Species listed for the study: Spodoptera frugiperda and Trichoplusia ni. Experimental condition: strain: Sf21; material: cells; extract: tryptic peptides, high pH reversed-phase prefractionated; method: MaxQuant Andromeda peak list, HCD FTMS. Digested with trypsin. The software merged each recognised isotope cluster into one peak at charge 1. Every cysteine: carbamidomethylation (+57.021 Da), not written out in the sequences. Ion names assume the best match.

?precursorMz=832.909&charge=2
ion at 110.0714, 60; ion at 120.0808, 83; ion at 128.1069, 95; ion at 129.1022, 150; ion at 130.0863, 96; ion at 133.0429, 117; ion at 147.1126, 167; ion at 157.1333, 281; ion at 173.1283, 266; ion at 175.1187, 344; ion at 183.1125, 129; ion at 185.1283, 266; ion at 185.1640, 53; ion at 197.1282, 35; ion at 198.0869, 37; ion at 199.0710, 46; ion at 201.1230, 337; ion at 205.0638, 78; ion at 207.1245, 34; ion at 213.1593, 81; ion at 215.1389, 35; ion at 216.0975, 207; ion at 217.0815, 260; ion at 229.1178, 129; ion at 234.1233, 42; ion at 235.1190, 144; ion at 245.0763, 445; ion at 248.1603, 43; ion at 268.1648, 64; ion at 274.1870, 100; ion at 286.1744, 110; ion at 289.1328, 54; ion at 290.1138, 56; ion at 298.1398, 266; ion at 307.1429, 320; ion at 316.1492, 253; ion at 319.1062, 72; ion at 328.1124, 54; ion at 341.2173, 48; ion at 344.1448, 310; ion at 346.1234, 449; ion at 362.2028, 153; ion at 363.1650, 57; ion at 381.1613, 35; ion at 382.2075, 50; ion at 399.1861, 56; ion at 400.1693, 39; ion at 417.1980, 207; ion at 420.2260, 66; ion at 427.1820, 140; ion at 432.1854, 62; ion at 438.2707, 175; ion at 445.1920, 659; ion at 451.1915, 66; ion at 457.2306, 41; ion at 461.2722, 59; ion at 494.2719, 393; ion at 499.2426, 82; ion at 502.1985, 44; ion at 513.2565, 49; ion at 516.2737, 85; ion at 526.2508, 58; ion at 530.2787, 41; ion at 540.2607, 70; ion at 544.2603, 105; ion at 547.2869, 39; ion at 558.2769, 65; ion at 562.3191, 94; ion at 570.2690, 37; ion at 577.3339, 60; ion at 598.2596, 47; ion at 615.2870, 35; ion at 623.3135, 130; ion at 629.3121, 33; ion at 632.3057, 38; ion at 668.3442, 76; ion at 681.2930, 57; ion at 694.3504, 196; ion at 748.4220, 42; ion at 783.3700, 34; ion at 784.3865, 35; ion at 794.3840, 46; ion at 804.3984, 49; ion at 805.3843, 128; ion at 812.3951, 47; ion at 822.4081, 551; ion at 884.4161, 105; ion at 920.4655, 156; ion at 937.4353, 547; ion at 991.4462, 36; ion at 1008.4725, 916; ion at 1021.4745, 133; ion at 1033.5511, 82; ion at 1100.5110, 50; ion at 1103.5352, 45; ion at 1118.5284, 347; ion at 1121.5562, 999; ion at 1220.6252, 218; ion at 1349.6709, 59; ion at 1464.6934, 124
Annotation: y10 = 1121.5562, y9 = 1008.4725, b4 = 445.1920, y7 = 822.4081, y8 = 937.4353, internal TDE = 346.1234, internal DE = 245.0763, y4 = 494.2719, y1 = 175.1187, b2 = 201.1230, internal DEV = 344.1448, internal LA-CO = 157.1333, b3-H2O = 298.1398, a2 = 173.1283, internal LA = 185.1283, internal TD = 217.0815, b3 = 316.1492, y11 = 1220.6252, a4 = 417.1980, y6 = 694.3504, b4-H2O = 427.1820, y5 = 623.3135, b2-H2O = 183.1125, internal EV = 229.1178, y7-NH3 = 805.3843, y13 = 1464.6934, b5 = 544.2603, y2 = 274.1870, internal VL = 213.1593, y3-NH3 = 420.2260, y12 = 1349.6709, b5-H2O = 526.2508, internal TDE-H2O = 328.1124, internal VL-CO = 185.1640, y7-H2O = 804.3984, internal TD-H2O = 199.0710, internal DEVL = 457.2306, y9-NH3 = 991.4462, y14^2+ = 783.3700
Putative IDs:
- VTDEVLADQAEGYVR	99%
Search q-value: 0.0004